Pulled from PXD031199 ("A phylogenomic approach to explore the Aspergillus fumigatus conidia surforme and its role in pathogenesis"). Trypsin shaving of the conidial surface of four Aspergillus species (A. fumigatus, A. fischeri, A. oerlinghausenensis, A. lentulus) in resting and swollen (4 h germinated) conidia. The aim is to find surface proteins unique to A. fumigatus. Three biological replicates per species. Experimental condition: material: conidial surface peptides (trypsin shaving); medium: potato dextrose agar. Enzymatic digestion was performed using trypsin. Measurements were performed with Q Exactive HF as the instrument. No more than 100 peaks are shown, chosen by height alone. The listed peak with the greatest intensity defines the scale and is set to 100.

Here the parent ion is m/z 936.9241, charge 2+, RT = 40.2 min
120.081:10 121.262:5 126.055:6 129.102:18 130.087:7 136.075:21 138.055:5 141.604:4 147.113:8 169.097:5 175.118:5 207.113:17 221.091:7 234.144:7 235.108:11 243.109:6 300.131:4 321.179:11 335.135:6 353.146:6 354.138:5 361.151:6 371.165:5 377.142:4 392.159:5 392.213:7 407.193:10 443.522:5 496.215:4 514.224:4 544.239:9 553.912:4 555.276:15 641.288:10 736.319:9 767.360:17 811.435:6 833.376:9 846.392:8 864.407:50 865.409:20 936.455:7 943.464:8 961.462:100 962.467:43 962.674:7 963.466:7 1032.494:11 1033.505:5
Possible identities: {"SFSGYGNQAPPPDYASSK": "99%"}
PTMs: none
Precursor error: +0.6 ppm
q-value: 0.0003
Measured neutral mass: 1871.834 Da
Residues the ladder does not order: S1-F2, S3-Q8, P12-D13
Ions assigned: immonium F (120.08), y1-H2O (129.10), y1-NH3 (130.09), immonium Y (136.08), y1 (147.11), internal AP (169.10), a2 (207.11), internal GY (221.09), y2 (234.14), b2 (235.11), internal NQ (243.11), internal GNQ (300.13), y3 (321.18), internal YGN (335.14), b4-H2O (361.15), internal GNQA (371.17), internal GYGN (392.16), y4 (392.21), internal PPPD (407.19), internal PPDYA (544.24), y5 (555.28), internal PPPDYA (641.29), y7 (767.36), y8-H2O (846.39), y8 (864.41), y8 isotope (865.41), y9-H2O (943.46), y9 (961.46), y9 isotope (962.47), y9 2nd isotope (963.47), y10 (1032.49), y10 isotope (1033.51)